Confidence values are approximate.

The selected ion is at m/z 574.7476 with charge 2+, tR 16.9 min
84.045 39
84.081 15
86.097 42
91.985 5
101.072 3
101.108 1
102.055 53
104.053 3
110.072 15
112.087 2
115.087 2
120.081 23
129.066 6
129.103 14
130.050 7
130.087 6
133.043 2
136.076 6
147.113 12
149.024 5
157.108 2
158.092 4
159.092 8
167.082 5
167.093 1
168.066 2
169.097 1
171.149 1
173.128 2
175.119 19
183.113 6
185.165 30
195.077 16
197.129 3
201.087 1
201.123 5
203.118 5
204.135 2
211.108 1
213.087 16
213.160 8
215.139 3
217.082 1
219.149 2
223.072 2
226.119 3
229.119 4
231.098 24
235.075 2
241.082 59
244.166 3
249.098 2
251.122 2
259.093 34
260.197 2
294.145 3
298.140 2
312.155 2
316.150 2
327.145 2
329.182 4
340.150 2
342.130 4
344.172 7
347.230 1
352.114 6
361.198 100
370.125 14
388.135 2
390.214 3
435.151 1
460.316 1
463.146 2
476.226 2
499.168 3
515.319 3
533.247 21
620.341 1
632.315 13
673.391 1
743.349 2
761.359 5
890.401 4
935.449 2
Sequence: EEEEVGDWR (secure)
Modifications: none
Monoisotopic mass: 1147.4782 Da
Precursor error: +2.1 ppm
Share of listed intensity explained: 56%
Bond coverage: 7 of 8
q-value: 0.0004
Order taken from the database: none
Labelled peaks: 361.20 = y2; 241.08 = b2-H2O; 102.06 = a1; 84.05 = imm E-H2O; 259.09 = b2; 231.10 = a2; 533.25 = y4; 175.12 = y1; 370.13 = b3-H2O; 632.32 = y5; 159.09 = imm W; 344.17 = y2-NH3; 201.12 = int(EV-CO); 761.36 = y6; 890.40 = y7; 229.12 = int(EV); 158.09 = y1-NH3; 499.17 = b4-H2O; 388.14 = b3; 476.23 = y3; 112.09 = imm R-NH3; 157.11 = y1-H2O; 743.35 = y6-H2O; 211.11 = int(EV-H2O)

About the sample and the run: The sample: organism: Vibrio anguillarum. The digesting enzyme was trypsin. MS instrument: Q Exactive | fragmentation: HCD.